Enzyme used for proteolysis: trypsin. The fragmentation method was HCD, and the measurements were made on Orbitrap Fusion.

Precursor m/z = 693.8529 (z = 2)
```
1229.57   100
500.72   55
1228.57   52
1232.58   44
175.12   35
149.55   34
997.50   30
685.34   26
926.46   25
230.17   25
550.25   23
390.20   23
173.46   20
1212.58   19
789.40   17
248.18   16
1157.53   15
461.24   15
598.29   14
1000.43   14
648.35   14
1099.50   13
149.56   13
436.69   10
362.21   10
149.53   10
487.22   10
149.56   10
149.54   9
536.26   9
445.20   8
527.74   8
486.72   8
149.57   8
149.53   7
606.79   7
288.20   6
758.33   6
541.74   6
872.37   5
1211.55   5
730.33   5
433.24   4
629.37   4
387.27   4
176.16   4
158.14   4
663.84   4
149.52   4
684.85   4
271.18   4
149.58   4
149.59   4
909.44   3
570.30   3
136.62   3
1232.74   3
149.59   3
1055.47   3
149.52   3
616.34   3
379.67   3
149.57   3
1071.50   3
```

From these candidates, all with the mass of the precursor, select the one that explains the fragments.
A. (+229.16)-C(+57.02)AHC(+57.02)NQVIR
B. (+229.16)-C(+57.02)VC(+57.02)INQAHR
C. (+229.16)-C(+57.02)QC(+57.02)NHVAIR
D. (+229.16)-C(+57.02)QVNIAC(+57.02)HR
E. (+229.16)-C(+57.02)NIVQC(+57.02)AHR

Answer: A
b and y ions matched in the spectrum: 20 for A, 5 for B, 8 for C, 5 for D and 5 for E.

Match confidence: 0.99
Labelled peaks: {"175.12": "y1", "230.17": "whole tag", "271.18": "y2-NH3", "288.20": "y2", "362.21": "a1", "379.67": "b4^2+", "387.27": "y3", "390.20": "b1", "433.24": "a2", "436.69": "b5^2+", "461.24": "b2", "500.72": "b6^2+", "541.74": "b7-NH3^2+", "550.25": "b7^2+", "570.30": "a3", "598.29": "b3", "606.79": "b8^2+", "629.37": "y5", "684.85": "parent-H2O^2+", "685.34": "parent-NH3^2+", "730.33": "a4", "758.33": "b4", "789.40": "y6", "872.37": "b5", "909.44": "y7-NH3", "926.46": "y7", "997.50": "y8", "1000.43": "b6", "1071.50": "a7", "1099.50": "b7", "1212.58": "b8"}